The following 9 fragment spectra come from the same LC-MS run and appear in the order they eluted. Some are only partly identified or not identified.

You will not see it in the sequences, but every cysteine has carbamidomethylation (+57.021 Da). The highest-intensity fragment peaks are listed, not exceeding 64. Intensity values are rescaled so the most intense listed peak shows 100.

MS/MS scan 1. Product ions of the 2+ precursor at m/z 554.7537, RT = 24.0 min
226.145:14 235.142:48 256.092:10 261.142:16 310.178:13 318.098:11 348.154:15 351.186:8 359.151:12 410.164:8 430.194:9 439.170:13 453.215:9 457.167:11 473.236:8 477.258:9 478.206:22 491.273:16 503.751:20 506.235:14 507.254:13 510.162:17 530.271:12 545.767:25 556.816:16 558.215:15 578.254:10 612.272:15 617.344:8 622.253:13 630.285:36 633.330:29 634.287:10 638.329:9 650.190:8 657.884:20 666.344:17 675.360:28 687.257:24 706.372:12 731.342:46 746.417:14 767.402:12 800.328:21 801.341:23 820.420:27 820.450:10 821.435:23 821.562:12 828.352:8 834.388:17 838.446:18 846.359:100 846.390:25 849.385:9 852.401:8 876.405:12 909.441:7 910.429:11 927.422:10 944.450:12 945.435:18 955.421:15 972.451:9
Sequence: YVDTYEYR
How sure: confident, 99%
Identified fragments: 235.14: a2, 612.27: y4-H2O, 630.29: y4, 731.34: y5, 828.35: y6-H2O, 846.36: y6, 927.42: y7-H2O, 945.44: y7

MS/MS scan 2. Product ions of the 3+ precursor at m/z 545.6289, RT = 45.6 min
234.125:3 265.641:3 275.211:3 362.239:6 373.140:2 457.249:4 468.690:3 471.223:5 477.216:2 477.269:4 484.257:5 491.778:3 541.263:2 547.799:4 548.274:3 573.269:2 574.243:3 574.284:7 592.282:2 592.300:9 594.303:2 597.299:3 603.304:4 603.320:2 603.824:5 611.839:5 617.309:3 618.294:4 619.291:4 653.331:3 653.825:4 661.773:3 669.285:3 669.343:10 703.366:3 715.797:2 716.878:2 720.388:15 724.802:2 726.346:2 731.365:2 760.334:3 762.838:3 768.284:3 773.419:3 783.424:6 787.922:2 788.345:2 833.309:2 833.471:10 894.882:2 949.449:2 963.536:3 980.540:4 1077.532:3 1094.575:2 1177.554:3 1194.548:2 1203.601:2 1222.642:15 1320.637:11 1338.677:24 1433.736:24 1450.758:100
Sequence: ALLDQNFIKDDSKK
How sure: confident, 99%
Identified fragments: 275.21: y2, 362.24: y3, 471.22: int. LDQN, 477.27: y4, 484.26: y12^3, 547.80: y9^2, 574.28: y5-H2O, 592.30: y5, 603.30: y10-NH3^2, 669.34: y11^2, 703.37: y6-NH3, 716.88: y12-H2O^2, 720.39: y6, 773.42: y13-H2O^2, 833.47: y7, 980.54: y8, 1094.58: y9, 1222.64: y10, 1320.64: y11-NH3, 1433.74: y12-NH3, 1450.76: y12

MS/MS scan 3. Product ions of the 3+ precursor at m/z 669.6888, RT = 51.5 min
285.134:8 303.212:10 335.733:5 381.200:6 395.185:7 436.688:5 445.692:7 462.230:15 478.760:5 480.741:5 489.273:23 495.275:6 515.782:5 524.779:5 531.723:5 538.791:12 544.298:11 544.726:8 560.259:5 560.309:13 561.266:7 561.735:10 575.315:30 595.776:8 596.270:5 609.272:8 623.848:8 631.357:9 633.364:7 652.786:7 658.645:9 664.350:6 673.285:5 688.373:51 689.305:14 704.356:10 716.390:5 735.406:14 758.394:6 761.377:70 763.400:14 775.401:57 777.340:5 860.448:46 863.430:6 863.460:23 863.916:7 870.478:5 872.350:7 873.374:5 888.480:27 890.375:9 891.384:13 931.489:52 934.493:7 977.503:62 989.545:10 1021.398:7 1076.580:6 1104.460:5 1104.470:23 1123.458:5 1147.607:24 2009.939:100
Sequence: KAITYSAQNVAVGELSEAR
How sure: confident, 99%
Identified fragments: 381.20: y7^2, 462.23: y4, 480.74: b9-NH3^2, 515.78: y10^2, 538.79: b10^2, 560.31: b5-NH3, 575.32: y5, 623.85: b12^2, 704.36: y6, 735.41: b7, 761.38: y7, 860.45: y8, 863.46: b8, 931.49: y9, 977.50: b9, 1076.58: b10, 1147.61: b11
Probably co-isolated: HFQFESNMTLSGAAADKR/3 at m/z 670.66, with 285.13: b2, 303.21: y2, 560.26: b4, 688.37: y7, 689.31: b5, 775.40: y8, 890.38: b7

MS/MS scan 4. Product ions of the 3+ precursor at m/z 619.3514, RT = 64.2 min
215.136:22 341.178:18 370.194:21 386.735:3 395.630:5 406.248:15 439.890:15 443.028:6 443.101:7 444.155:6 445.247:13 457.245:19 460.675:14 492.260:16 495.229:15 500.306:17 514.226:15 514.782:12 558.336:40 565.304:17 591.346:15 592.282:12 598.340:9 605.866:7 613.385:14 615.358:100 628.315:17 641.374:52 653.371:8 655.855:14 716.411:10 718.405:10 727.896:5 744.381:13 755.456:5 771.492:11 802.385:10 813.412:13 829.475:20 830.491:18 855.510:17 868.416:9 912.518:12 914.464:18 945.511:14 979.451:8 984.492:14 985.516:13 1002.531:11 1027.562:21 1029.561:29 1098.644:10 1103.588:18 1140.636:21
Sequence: LSNRVALTGDLTGIVNGR
How sure: probable, 90%
Identified fragments: 406.25: y8-H2O^2, 445.25: y4, 492.26: y10-H2O^2, 558.34: y5, 598.34: y6-NH3, 615.36: y6, 641.37: b6, 716.41: y7, 829.48: y8, 855.51: b8, 912.52: b9, 984.49: y10-NH3, 1027.56: b10, 1140.64: b11

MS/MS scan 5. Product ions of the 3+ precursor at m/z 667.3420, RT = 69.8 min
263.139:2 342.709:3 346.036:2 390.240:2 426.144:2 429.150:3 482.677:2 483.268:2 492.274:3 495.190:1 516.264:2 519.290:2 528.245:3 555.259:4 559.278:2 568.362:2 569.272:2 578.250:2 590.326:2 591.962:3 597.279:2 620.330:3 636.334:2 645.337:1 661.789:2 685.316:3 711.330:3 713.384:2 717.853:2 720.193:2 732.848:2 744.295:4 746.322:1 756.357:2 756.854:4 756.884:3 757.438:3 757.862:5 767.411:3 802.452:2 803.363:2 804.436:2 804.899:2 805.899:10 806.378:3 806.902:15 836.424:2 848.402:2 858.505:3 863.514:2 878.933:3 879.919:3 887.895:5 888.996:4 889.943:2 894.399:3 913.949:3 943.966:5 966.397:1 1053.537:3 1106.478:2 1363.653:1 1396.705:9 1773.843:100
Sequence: LIYVDSGRVDEYASWVK
How sure: probable, 90%
Identified fragments: 263.14: int. YV, 390.24: b3, 519.29: y4, 590.33: y5, 732.85: b13-NH3^2, 756.36: y13^2, 805.90: y14^2, 943.97: y16^2, 1396.71: y12, 1773.84: y15

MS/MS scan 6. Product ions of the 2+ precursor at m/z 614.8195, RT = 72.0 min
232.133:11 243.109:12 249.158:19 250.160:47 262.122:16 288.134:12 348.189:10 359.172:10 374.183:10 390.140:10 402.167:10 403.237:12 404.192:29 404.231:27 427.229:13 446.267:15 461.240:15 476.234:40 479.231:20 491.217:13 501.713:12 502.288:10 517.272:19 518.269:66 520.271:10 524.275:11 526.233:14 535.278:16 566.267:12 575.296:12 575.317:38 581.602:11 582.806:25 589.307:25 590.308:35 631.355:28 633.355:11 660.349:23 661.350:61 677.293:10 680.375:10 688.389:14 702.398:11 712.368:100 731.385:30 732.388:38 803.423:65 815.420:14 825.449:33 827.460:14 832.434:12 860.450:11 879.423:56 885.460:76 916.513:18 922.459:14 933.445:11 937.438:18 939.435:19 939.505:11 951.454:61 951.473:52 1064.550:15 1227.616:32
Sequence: AAFNLPFYASK
How sure: probable, 90%
Identified fragments: 404.19: b4, 404.23: y7-H2O^2, 461.24: y8-H2O^2, 517.27: b5, 535.28: y9-NH3^2, 712.37: y6, 825.45: y7, 922.46: y8-NH3, 939.51: y8
Probably co-isolated: YLAM(+15.99)AAWLDR/2 at m/z 613.30, with 348.19: b3, 566.27: b5, 589.31: y4, 660.35: y5, 731.39: y6

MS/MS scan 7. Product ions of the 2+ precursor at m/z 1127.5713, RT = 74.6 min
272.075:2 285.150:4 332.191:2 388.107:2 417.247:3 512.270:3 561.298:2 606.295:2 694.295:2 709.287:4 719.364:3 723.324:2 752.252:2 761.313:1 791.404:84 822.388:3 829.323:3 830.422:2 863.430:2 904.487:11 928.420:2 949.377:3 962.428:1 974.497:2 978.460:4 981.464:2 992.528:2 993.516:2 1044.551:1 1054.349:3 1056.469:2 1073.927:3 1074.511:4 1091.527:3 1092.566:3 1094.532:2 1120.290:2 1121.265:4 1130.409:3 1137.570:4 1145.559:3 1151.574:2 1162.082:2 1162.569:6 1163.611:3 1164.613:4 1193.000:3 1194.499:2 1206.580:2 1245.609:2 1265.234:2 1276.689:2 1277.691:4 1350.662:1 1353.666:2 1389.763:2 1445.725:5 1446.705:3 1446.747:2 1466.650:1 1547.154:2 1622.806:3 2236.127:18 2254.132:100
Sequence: GNIYSADGSLLATSIPNYEIR
How sure: probable, 90%
Identified fragments: 417.25: y3, 606.30: b6, 761.31: b8-NH3, 791.40: y6, 904.49: y7, 974.50: y8-NH3, 978.46: b10, 1074.51: b11-NH3, 1091.53: b11, 1092.57: y9, 1145.56: b12-NH3, 1162.57: b12, 1163.61: y10, 1245.61: b13-H2O, 1276.69: y11, 1350.66: b14, 1389.76: y12, 1445.73: b15-H2O, 1446.71: b15-NH3, 2254.13: p

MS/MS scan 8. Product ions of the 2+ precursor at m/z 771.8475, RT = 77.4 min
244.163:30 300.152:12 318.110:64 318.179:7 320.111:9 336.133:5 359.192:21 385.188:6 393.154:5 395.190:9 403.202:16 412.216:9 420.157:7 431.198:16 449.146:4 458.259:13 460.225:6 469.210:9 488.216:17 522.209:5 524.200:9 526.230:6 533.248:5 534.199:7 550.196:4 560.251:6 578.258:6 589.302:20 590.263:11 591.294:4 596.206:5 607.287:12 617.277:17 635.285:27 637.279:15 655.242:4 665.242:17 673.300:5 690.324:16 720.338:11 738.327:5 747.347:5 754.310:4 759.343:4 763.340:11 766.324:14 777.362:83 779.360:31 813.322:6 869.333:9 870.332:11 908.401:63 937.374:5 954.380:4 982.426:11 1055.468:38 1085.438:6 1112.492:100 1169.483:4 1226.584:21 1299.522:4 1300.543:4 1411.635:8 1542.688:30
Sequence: MGELGFMGMMVDPK
How sure: confident, 99%
Identified fragments: 244.16: y2, 300.15: int. GEL, 318.11: b3, 318.18: int. LGF, 320.11: int. MGM, 359.19: y3, 403.20: a4, 431.20: b4, 458.26: y4, 488.22: b5, 589.30: y5, 607.29: a6, 617.28: b6-H2O, 635.29: b6, 720.34: y6, 738.33: a7, 759.34: y7-H2O, 763.34: p-NH3^2, 766.32: b7, 777.36: y7, 908.40: y8, 954.38: b9, 1055.47: y9, 1085.44: b10, 1112.49: y10, 1299.52: b12, 1411.64: y13, 1542.69: p

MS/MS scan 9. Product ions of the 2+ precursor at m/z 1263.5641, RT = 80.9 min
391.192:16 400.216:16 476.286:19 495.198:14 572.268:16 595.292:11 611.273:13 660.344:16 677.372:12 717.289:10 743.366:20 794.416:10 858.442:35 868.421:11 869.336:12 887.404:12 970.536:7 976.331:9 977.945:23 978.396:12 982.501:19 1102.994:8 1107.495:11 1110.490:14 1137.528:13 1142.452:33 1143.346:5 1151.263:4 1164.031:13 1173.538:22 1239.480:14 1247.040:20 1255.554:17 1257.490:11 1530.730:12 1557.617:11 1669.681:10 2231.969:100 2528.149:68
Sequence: ACFGSNETGAFNANDITALNYLY
How sure: possible, 60%
Identified fragments: 400.22: int. TALN, 572.27: y4, 1142.45: b11, 1239.48: b12-NH3, 1669.68: b16, 2231.97: b21

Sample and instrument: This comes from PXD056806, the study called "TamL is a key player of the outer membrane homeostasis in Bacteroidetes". The sample is from Flavobacterium johnsoniae. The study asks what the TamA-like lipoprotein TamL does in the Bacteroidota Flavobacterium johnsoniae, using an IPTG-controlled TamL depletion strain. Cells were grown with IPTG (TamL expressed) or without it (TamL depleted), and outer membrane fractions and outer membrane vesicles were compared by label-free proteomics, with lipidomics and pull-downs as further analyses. Recorded for this sample: medium: CYE medium. The digesting enzyme was trypsin. MS/MS acquired on timsTOF Pro.